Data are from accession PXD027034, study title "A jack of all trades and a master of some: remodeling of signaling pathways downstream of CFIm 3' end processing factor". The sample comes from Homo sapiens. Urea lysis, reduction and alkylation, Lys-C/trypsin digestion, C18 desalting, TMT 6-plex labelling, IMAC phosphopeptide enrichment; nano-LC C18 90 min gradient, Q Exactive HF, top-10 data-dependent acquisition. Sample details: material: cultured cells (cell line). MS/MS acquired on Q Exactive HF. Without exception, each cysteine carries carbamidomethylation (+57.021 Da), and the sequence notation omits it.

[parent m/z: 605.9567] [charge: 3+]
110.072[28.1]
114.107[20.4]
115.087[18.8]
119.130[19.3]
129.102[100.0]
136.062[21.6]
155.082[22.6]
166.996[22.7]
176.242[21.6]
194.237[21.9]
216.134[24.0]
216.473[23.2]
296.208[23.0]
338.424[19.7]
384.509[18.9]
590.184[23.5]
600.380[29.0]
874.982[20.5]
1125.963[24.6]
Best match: unassigned